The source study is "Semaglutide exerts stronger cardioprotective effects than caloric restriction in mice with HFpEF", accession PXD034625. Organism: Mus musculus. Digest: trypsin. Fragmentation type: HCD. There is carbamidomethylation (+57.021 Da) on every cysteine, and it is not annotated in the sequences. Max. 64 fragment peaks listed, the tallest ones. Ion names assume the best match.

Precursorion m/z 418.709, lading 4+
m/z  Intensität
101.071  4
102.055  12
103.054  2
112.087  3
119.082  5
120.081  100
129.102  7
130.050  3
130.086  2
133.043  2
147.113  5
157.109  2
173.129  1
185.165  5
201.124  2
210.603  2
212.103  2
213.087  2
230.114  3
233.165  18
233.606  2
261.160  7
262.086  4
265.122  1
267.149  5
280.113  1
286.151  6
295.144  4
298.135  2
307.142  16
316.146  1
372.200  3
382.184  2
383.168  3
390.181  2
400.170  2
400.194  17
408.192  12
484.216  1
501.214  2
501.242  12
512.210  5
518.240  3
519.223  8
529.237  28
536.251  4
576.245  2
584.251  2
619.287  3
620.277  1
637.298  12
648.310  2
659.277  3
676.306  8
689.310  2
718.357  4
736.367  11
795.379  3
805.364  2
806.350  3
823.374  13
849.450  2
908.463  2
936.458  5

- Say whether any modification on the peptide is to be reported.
  Modifications to report: none.

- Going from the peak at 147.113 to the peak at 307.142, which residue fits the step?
  Observed 160.029, residue mass 160.031, matched to cysteine (C) with carbamidomethylation.

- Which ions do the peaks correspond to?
  Imm-F = 120.081 | b4+ = 529.237 | internal FI-CO = 233.165 | b3+ = 400.194 | y2+ = 307.142 | b6+ = 823.374 | y3+ = 408.192 | a4+ = 501.242 | Imm-E = 102.055 | y5+ = 637.298 | y6+ = 736.367 | b5+ = 676.306 | y4-NH3+ = 519.223 | y1-H2O+ = 129.102 | internal FI = 261.160 | b2+ = 286.151 | y1+ = 147.113 | b4-NH3+ = 512.210 | b7+ = 936.458 | internal FF-CO = 267.149 | y6-H2O+ = 718.357 | Imm-Q = 101.071 | internal FF = 295.144 | internal TC = 262.086 | y4+ = 536.251 | y5-H2O+ = 619.287 | a6+ = 795.379 | a3+ = 372.200 | internal TQ = 230.114 | y4-H2O+ = 518.240 | b6-NH3+ = 806.350 | Imm-R-NH3 = 112.087 | b5-NH3+ = 659.277 | b3-NH3+ = 383.168 | y1-NH3+ = 130.086 | Imm-C(cam) = 133.043 | a7+ = 908.463 | y7+ = 849.450 | b6-H2O+ = 805.364 | b3-H2O+ = 382.184 | a5+ = 648.310 | internal VT = 201.124 | internal TQ-H2O = 212.103 | y3-H2O+ = 390.181 | internal VT-CO = 173.129 | y5-NH3+ = 620.277 | b4++ = 265.122

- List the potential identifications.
  RENEFFIVTQTCK
How sure: 99%

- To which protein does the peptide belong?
  Kininogen-1 (Kng1, O08677), residues 114 to 126.

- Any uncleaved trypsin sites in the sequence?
  Yes, 1: after R1.